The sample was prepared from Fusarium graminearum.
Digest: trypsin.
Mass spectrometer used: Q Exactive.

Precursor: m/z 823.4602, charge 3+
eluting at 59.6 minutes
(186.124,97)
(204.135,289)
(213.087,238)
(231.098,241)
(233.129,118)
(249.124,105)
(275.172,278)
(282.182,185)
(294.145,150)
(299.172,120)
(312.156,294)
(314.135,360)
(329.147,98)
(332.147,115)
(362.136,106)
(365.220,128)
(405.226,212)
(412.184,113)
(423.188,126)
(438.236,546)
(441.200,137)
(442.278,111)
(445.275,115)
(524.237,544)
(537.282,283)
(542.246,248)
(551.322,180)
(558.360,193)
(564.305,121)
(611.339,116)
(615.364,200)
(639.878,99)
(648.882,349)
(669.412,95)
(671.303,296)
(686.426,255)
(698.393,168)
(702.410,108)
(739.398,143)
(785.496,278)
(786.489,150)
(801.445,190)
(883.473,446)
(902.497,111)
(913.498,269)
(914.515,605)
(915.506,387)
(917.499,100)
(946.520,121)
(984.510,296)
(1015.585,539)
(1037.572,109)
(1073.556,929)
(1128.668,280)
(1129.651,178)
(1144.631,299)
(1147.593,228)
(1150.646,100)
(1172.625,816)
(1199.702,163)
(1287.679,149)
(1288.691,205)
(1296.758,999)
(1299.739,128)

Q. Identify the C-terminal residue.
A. Lysine, i.e. K.

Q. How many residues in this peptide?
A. Number of residues: 23.

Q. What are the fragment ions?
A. 445.275 -> y(4) | 558.360 -> y(5) | 686.426 -> y(6) | 785.496 -> y(7) | 1015.585 -> y(9) | 1128.668 -> y(10) | 1199.702 -> y(11) | 1296.758 -> y(12) | 648.882 -> y(12)(2+) | 405.226 -> b(4) | 615.364 -> b(6) | 801.445 -> b(7) | 902.497 -> b(8) | 1073.556 -> b(10) | 537.282 -> b(10)(2+) | 1172.625 -> b(11) | 639.878 -> y(12)-H2O(2+) | 883.473 -> b(17)-NH3(2+) | 1144.631 -> a(11) | 213.087 -> TE-H2O internal | 231.098 -> TE internal | 282.182 -> PAL internal | 299.172 -> LNA internal | 611.339 -> PALTEV internal

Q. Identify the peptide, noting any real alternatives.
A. LGPHPIWTNGVPALTEVQLNALK (secure, 99%)

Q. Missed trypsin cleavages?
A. Missed cleavages: none.

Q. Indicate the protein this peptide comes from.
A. Uncharacterized protein (MDCFG202_LOCUS211572, A0A8H3JJJ0, Gibberella zeae), residues 269 to 291 (not unique: other genes encoding it, 1).

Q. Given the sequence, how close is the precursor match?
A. The deviation from the calculated m/z of 823.4602 is 0.0 ppm.

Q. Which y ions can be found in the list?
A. y4, y5, y6, y7, y9, y10, y11 and y12.